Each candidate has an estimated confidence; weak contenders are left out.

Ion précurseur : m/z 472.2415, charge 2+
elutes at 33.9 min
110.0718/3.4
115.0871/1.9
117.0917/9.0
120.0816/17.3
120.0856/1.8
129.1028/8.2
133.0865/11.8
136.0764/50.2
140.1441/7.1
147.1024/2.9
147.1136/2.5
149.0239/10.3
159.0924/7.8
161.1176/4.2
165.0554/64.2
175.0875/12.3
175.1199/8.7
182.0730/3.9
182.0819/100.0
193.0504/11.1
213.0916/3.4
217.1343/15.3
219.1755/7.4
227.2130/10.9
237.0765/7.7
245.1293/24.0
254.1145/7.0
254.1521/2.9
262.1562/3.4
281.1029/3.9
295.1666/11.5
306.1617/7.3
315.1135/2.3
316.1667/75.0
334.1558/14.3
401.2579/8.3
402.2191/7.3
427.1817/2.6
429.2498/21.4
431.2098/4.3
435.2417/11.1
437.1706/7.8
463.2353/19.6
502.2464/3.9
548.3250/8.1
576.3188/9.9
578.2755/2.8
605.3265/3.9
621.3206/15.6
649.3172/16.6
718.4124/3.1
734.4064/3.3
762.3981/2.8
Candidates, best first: {"FWPFALY": 0.95}
Modifications: none | Chemical formula: C52H62N8O9 | Theoretical neutral mass: 942.4640 Da | Matched intensity: 54% | Bond coverage: 5 of 6 | Order taken from the database: F1-W2
Annotated peaks:
ion	m/z
Imm-F	120.0816
Imm-Y	136.0764
Imm-W	159.0924
y1	182.0819
y2	295.1666
a2	306.1617
PFA internal	316.1667
b2	334.1558
PFAL internal	429.2498
b3	431.2098
precursor-H2O++	463.2353
WPFA internal	502.2464
b4	578.2755
a5	621.3206
b5	649.3172
a6	734.4064
b6	762.3981

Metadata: The sample was digested using trypsin. Acquisition details: instrument Orbitrap Fusion Lumos, fragmentation HCD.